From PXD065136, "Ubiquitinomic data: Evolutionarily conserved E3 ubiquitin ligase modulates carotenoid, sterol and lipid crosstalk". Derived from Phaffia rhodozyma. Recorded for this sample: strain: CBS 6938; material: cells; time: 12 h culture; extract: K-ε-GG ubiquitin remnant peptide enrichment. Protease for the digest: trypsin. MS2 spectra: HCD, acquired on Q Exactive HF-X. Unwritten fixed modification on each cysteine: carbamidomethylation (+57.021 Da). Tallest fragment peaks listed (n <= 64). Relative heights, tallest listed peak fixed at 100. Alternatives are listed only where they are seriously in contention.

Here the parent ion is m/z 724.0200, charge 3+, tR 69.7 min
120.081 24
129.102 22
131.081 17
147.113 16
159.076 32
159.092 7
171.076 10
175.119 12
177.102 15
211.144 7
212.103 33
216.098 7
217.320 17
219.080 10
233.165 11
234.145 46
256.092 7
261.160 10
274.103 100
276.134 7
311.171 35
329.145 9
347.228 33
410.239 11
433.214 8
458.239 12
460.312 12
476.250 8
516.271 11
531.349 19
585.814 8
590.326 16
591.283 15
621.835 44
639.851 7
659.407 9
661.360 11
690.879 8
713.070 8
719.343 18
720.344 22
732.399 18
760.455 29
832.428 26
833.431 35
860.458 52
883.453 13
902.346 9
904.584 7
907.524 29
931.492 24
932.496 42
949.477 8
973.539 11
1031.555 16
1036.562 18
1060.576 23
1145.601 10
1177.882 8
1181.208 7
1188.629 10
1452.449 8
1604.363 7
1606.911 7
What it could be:
1) TGDMGGNASTK[GG]EFTQAIISK: 99%
Modifications: a diglycine remnant of ubiquitin on K11
Precursor mass error: +0.4 ppm
Intensity explained: 37%
Bond coverage: 13 of 19
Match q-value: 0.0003
From protein: Isocitrate dehydrogenase [NAD] subunit 1, mitochondrial (A0A0F7SHY1)
Location: 357-376
Order taken from the database: T1-G2, G5-T10
Labelled peaks:
120.081 24 imm(F)
129.102 22 y1-H2O
131.081 17 a2
147.113 16 y1
159.076 32 b2
159.092 7 n/a
171.076 10 n/a
175.119 12 n/a
177.102 15 n/a
211.144 7 n/a
212.103 33 n/a
216.098 7 n/a
217.320 17 n/a
219.080 10 n/a
233.165 11 n/a
234.145 46 y2
256.092 7 b3-H2O
261.160 10 n/a
274.103 100 b3
276.134 7 n/a
311.171 35 n/a
329.145 9 n/a
347.228 33 y3
410.239 11 n/a
433.214 8 n/a
458.239 12 n/a
460.312 12 y4
476.250 8 n/a
516.271 11 n/a
531.349 19 y5
585.814 8 n/a
590.326 16 n/a
591.283 15 n/a
621.835 44 n/a
639.851 7 y10 2+
659.407 9 y6
661.360 11 n/a
690.879 8 n/a
713.070 8 n/a
719.343 18 n/a
720.344 22 n/a
732.399 18 n/a
760.455 29 y7
832.428 26 n/a
833.431 35 n/a
860.458 52 n/a
883.453 13 y16 2+
902.346 9 n/a
904.584 7 n/a
907.524 29 y8
931.492 24 n/a
932.496 42 n/a
949.477 8 n/a
973.539 11 n/a
1031.555 16 n/a
1036.562 18 y9
1060.576 23 n/a
1145.601 10 n/a
1177.882 8 n/a
1181.208 7 n/a
1188.629 10 n/a
1452.449 8 n/a
1604.363 7 n/a
1606.911 7 n/a
Looks chimeric with: IFQSIQAASQSIR, charge 2, m/z 724.90; its peaks: 175.119 is y1 | 261.160 is b2 | 476.250 is b4 | 590.326 is y5 | 661.360 is y6 | 732.399 is y7 | 860.458 is y8 | 973.539 is y9 | 1060.576 is y10 | 1188.629 is y11